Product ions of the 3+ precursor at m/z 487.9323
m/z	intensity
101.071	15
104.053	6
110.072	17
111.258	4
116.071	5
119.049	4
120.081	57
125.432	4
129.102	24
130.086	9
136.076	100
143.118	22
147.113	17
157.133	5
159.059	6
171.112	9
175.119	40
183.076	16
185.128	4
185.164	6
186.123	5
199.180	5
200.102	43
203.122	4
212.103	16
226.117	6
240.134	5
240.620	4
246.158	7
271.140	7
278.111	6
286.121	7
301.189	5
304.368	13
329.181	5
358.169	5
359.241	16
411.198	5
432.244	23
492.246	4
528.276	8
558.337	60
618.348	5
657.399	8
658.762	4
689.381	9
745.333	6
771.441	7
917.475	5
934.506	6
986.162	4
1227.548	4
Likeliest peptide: AQASAVYNVAQLAR
Estimated confidence: 99%
Modifications: none
Formula: C63H104N20O20
Mass error: +1.0 ppm
Intensity explained: 58%
Cleavages seen: 10 of 13
Order not shown by the fragments: A1-Q2, A5-V6, A10-Q11
Peaks accounted for: Imm-Y at 136.076 | y5 at 558.337 | b2 at 200.102 | y1 at 175.119 | int. AV-CO at 143.118 | b2-NH3 at 183.076 | y3 at 359.241 | Imm-Q at 101.071 | int. AV at 171.112 | b6 at 528.276 | y6 at 657.399 | b3 at 271.140 | y7 at 771.441 | y2 at 246.158 | int. YN at 278.111 | y8 at 934.506 | y8-NH3 at 917.475 | int. LA-CO at 157.133 | b4 at 358.169 | int. ASAV at 329.181 | b5-H2O at 411.198 | int. LA at 185.128

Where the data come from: Sample species: Prorocentrum donghaiense. Conditions of this sample: material: cells (field phytoplankton); setting: coastal sea, dinoflagellate bloom area; extract: tryptic peptides, high-pH reversed-phase fraction. Proteins were subjected to digestion with trypsin. Instrument: Q Exactive HF (fragmentation by HCD).